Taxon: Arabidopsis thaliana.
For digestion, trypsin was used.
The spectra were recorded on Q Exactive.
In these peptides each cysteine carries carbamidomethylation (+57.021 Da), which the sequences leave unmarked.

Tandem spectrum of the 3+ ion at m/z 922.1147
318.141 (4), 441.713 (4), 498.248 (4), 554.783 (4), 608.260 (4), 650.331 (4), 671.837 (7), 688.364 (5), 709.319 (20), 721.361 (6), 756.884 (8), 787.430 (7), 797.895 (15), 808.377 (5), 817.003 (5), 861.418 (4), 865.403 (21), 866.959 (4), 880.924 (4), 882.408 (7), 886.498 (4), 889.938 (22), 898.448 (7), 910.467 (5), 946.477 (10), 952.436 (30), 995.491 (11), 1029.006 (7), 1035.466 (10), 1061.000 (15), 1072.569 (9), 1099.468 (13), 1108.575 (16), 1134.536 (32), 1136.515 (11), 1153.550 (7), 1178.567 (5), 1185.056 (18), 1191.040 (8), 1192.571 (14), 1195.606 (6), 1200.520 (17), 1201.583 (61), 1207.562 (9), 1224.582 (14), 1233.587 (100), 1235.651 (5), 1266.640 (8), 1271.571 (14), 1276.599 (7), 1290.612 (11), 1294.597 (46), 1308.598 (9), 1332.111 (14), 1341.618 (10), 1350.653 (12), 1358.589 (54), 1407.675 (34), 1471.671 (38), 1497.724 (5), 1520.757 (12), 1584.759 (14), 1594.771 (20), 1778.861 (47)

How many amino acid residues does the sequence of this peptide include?
Number of residues: 25.

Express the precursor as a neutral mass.
2763.322 Da, from (m/z − 1.00728) × 3.

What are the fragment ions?
608.260 (y4) | 709.319 (y5 +T) | 808.377 (y6 +V) | 865.403 (y7 +G) | 952.436 (y8 +S) | 1099.468 (y9 +M[+15.9949]) | 1200.520 (y10 +T) | 1358.589 (y12 +SA) | 1471.671 (y13 +I) | 1584.759 (y14 +L) | 861.418 (y15 2+ +H) | 1061.000 (y19 2+) | 1134.536 (y20 2+ +F) | 1185.056 (y21 2+ +T) | 1233.587 (y22 2+ +P) | 1290.612 (y23 2+ +N) | 1136.515 (y10-CH4SO) | 1207.562 (y11-CH4SO) | 1294.597 (y12-CH4SO) | 1407.675 (y13-CH4SO) | 1520.757 (y14-CH4SO) | 1029.006 (y19-CH4SO 2+) | 1201.583 (y22-CH4SO 2+) | 1224.582 (y22-H2O 2+) | 898.448 (b17-NH3 2+)

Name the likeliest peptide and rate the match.
LANPTFGDLNHLISATM[+15.9949]SGVTCCLR
How sure: very strong, 99%